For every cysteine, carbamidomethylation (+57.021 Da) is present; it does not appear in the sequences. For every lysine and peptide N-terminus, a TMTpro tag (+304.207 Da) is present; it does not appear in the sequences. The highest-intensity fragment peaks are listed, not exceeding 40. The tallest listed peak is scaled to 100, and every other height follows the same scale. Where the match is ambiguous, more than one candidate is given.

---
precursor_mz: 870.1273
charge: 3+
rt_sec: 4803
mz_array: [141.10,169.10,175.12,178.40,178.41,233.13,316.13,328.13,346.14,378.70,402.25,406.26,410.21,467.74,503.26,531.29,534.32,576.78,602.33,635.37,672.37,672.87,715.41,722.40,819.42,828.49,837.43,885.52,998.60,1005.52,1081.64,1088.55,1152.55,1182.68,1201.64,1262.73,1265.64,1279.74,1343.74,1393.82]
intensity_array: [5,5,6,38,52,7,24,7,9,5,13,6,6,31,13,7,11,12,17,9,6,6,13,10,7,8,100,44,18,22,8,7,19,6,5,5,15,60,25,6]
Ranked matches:
1. TQTSDPAM[Oxidation]LPTM[Oxidation]IGLLAEAGVR, firm, 99%
Calculated monoisotopic mass: 2607.3573 Da
Precursor error: +1.1 ppm
Share of listed intensity explained: 74%
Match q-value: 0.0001
Source protein: D-3-phosphoglycerate dehydrogenase (PHGDH, O43175)
Residues: 470-491
Observed mass: 2607.360 Da
Order not fixed by the main ion series: P6-A7, P10-M12, A19-V21
Annotated peaks: 175.12 = y1+, 402.25 = y4+, 531.29 = y5+, 602.33 = y6+, 715.41 = y7+, 828.49 = y8+, 885.52 = y9+, 998.60 = y10+, 1343.74 = y13+, 672.37 = y13++, 406.26 = b1+, 534.32 = b2+, 635.37 = b3+, 722.40 = b4+, 837.43 = b5+, 1005.52 = b7+, 1152.55 = b8+, 1265.64 = b9+, 1081.64 = y11-CH4SO+, 1182.68 = y12-CH4SO+, 1279.74 = y13-CH4SO+, 819.42 = b5-H2O+, 1088.55 = b8-CH4SO+, 1201.64 = b9-CH4SO+, 141.10 = PA-CO internal, 169.10 = PA internal, 316.13 = PAM[Oxidation] internal, 328.13 = PTM[Oxidation]-H2O internal, 346.14 = PTM[Oxidation] internal, 672.87 = y13++ isotope

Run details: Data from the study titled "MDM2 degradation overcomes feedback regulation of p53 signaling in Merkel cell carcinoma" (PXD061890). This sample is of Homo sapiens origin. enzyme=trypsin. The fragmentation method was HCD, and the measurements were made on Orbitrap Fusion Lumos.